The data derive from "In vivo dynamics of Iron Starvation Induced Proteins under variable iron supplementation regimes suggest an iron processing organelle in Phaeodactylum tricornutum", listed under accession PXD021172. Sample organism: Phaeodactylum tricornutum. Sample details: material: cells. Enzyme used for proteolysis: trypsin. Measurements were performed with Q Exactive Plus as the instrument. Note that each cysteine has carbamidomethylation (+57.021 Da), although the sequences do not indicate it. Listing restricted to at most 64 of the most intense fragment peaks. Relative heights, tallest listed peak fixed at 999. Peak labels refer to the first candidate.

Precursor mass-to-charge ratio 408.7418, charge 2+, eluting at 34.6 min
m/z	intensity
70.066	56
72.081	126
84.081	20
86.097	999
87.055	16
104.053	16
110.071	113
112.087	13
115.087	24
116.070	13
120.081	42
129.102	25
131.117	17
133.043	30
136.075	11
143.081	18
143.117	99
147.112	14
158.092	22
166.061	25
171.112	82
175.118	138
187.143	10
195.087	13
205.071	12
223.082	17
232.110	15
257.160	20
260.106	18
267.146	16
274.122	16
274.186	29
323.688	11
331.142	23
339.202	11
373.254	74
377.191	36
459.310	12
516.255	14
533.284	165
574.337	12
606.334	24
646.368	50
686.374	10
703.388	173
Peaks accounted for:
175.118	y1
274.186	y2
373.254	y3
533.284	y4
267.146	y4(2+)
646.368	y5
323.688	y5(2+)
703.388	y6
171.112	b2
158.092	y1-NH3
257.160	y2-NH3
516.255	y4-NH3
143.117	a2
232.110	internal CV-CO
260.106	internal CV
274.122	internal LC
331.142	internal GLC
72.081	imm V
86.097	imm L/I
112.087	imm R-NH3
133.043	imm C(cam)
Leading candidate: LGLCVVR (high)
PTMs: only the fixed ones
Chemical formula: C35H65N11O9S
Theoretical neutral mass: 815.4687 Da
Mass error: +0.4 ppm
Cleavages seen: 6 of 6
Protein: Sm domain-containing protein (PHATRDRAFT_8840, B7FPS1)
Location: 60-66
Measured neutral mass: 815.469 Da
Order taken from the database: none